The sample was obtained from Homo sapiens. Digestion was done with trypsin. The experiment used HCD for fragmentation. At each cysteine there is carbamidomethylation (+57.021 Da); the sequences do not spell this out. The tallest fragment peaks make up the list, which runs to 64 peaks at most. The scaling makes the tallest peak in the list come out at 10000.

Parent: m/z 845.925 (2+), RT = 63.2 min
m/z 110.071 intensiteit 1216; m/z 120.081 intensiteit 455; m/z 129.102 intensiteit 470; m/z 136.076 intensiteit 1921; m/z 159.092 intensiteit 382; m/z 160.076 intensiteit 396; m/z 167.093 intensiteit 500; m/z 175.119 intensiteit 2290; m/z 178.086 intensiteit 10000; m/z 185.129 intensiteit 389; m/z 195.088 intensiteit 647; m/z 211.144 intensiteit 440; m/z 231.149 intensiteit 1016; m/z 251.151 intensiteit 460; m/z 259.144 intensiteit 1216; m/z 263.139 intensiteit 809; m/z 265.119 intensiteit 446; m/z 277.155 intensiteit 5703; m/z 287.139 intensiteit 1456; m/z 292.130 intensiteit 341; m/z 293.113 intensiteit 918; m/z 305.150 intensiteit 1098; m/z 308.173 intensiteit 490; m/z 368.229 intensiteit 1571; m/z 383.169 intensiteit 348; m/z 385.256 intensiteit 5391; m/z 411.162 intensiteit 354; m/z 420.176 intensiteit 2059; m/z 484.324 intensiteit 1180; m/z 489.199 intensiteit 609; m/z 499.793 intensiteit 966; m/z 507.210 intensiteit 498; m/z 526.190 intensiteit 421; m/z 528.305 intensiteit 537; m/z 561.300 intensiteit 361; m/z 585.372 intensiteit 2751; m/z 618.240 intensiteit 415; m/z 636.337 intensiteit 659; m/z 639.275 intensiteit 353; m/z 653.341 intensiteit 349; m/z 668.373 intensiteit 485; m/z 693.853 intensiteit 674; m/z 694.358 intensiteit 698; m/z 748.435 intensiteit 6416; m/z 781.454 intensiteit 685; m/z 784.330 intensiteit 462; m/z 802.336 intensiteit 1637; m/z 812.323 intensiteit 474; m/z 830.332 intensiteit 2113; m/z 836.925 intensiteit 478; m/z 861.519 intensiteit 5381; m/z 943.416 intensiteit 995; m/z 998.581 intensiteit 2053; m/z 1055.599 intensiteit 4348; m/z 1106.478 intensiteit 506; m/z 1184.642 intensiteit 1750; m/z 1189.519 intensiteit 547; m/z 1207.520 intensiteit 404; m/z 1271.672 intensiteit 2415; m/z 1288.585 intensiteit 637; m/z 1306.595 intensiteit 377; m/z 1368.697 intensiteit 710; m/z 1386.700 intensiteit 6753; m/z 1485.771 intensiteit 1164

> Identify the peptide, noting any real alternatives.
(ac)-YVDSEGHLYTVPIR (confidence 0.99)

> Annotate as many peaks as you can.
{"a1": 178.086, "y12": 1386.700, "y6": 748.435, "a2": 277.155, "y3": 385.256, "y7": 861.519, "y9": 1055.599, "y5": 585.372, "y11": 1271.672, "y1": 175.119, "b7": 830.332, "b3": 420.176, "y8": 998.581, "imm Y": 136.076, "y10": 1184.642, "a7": 802.336, "y3-NH3": 368.229, "b2-H2O": 287.139, "imm H": 110.071, "y4": 484.324, "y13": 1485.771, "b2": 305.150, "b8": 943.416, "y8++": 499.793, "y12-H2O": 1368.697, "y12++ isotope": 694.358, "y12++": 693.853, "y11++": 636.337, "int. GH": 195.088, "b11-H2O": 1288.585, "b4-H2O": 489.199, "b10-H2O": 1189.519, "y9++": 528.305, "b9": 1106.478, "int. GH-CO": 167.093, "b4": 507.210, "int. GHL": 308.173, "p-H2O++": 836.925, "b7-H2O": 812.323, "int. HL": 251.151, "int. YT": 265.119, "int. PI": 211.144, "b5-H2O": 618.240, "b10": 1207.520, "b11": 1306.595, "int. SEGH": 411.162}

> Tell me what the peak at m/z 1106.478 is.
The signal at m/z 1106.478 is annotated b9: the first 9 residues (YVDSEGHLY), charge 1+.

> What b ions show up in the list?
b2, b3, b4, b7, b8, b9, b10 and b11.

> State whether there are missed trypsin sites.
The peptide contains none.